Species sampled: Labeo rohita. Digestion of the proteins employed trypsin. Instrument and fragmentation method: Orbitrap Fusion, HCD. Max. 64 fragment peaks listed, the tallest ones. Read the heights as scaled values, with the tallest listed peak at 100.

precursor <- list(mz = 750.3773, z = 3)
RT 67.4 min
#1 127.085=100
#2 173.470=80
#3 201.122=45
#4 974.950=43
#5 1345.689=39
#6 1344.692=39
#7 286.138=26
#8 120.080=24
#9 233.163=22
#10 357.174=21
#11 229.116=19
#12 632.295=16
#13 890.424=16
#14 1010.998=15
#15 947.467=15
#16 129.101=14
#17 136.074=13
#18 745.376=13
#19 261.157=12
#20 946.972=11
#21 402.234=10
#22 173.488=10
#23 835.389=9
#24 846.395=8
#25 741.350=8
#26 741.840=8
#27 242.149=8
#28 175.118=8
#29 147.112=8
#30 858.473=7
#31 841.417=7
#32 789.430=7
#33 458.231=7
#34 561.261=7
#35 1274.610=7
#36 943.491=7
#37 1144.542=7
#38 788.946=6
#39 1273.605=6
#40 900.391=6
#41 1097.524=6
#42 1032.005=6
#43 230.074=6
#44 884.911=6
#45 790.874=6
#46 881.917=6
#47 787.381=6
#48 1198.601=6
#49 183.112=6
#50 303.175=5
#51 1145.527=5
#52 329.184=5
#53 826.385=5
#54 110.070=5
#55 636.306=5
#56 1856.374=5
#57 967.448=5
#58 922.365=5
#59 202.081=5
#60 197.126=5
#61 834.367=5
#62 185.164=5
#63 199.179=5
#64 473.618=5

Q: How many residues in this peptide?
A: Length: 21 residues.

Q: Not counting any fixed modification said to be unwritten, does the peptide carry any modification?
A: No reportable modification.

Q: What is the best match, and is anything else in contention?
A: DLGAIAQVHAENGDIIAEEQR [0.99]

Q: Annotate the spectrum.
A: 110.070 immonium H, 175.118 y1, 201.122 a2, 229.116 b2, 242.149 int LGA, 286.138 b3, 303.175 y2, 357.174 b4, 561.261 y4, 632.295 y5, 741.350 y13^2, 745.376 y6, 790.874 y14^2, 846.395 y15-NH3^2, 858.473 y7, 881.917 y16-NH3^2, 890.424 y16^2, 946.972 y17^2, 947.467 y17^2 isotope, 1010.998 y19^2, 1144.542 y10, 1273.605 y11, 1274.610 y11 isotope

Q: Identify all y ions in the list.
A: y1, y2, y4, y5, y6, y7, y10, y11, y13, y14, y16, y17 and y19.

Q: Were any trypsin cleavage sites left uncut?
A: None present.

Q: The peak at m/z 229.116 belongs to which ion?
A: The m/z 229.116 peak is b2, meaning the first 2 residues (DL), charge 1+.